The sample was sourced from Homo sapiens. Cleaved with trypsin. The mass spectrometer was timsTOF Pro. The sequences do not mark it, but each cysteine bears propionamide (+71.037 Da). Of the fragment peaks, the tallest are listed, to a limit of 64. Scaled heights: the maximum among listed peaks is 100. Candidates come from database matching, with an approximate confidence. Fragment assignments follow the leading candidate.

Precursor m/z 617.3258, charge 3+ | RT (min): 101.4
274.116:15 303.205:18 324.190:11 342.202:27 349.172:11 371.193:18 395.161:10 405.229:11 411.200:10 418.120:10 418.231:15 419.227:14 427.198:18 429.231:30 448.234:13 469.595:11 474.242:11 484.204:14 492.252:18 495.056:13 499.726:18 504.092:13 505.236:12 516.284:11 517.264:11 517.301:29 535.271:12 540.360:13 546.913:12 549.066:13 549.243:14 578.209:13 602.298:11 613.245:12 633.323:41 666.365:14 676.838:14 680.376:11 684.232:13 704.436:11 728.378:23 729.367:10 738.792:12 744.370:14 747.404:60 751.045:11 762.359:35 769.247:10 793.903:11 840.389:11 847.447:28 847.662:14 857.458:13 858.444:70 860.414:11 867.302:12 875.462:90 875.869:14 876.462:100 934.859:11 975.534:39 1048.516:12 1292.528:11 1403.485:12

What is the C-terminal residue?
K, that is, lysine.

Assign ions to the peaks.
y3 +GVK 303.205
y4 +D 418.231
y5 +V 517.301
y7 +MV 747.404
y8 +Q[Deamidated] 876.462
y9 +V 975.534
b6 633.323
b7 +E 762.359
b8 +L 875.462
y8-H2O 858.444
y16-NH3 2+ 860.414
b7-H2O 744.370
b8-H2O 857.458
VEL internal 342.202
VVDG internal 371.193

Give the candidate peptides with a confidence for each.
LGFSEVELVQ[Deamidated]MVVDGVK (confident)

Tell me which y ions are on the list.
y3, y4, y5, y7, y8 and y9.

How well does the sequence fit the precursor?
The error is +0.7 ppm relative to the theoretical m/z of 617.3254.

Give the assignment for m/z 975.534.
The ion y9 accounts for m/z 975.534: the last 9 residues (VQMVVDGVK), charge 1+.